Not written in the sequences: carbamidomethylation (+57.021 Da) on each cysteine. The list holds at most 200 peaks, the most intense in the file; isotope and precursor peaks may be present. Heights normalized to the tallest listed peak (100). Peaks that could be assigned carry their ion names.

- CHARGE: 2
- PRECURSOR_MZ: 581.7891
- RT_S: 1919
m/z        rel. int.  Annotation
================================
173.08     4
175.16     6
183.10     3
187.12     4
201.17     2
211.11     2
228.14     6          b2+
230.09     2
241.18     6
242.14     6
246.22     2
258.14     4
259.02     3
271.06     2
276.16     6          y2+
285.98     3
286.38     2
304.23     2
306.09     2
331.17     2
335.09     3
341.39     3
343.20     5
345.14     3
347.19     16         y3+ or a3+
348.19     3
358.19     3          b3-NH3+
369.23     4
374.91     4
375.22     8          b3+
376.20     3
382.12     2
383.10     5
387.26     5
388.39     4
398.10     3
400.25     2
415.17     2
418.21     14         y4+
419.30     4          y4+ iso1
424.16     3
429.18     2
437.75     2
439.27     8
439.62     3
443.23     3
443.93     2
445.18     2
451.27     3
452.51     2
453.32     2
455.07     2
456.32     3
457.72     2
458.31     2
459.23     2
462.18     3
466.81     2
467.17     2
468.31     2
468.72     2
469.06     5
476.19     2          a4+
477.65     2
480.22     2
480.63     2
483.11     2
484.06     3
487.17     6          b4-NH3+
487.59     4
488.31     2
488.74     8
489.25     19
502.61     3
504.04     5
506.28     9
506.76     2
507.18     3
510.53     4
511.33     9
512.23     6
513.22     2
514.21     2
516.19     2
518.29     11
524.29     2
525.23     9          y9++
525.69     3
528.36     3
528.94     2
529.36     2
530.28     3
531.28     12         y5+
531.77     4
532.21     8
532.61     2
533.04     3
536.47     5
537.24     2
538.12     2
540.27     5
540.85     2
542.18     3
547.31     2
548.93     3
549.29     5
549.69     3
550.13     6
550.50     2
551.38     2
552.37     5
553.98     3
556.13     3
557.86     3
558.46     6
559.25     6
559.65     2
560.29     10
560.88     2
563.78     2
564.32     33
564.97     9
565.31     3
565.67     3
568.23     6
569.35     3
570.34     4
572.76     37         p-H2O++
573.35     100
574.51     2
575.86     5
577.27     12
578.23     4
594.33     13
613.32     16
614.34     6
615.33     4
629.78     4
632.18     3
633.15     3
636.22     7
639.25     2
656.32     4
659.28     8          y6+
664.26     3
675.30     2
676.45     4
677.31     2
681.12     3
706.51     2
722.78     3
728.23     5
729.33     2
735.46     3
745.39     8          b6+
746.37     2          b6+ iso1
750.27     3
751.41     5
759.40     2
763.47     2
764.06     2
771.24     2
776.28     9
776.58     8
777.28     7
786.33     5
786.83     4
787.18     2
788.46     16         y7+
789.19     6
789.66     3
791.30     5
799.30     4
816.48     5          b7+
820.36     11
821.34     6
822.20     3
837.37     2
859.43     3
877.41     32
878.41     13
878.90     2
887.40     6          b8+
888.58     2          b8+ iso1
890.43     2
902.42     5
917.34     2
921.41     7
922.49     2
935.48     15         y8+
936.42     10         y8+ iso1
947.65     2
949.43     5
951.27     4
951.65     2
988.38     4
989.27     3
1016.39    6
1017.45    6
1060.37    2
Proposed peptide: LNM[Oxidation]EQIAAEK - high, 99%
Mods: oxidation on M3; Elemental formula: C48H83N13O18S; Precursor error: -5.4 ppm; Matched intensity: 18%; Backbone bonds with an ion: 8 of 9; Species: Prymnesium parvum

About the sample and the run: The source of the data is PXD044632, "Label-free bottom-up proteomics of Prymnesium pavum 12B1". Organism of origin: Prymnesium parvum. The sample: strain: 12B1; material: lyophilized cell pellet; extract: tryptic peptides (urea/SDS lysate). Proteins were proteolysed with trypsin. Run on Orbitrap Fusion, fragmented with CID. Expect fragment mass errors of up to 0.5 m/z.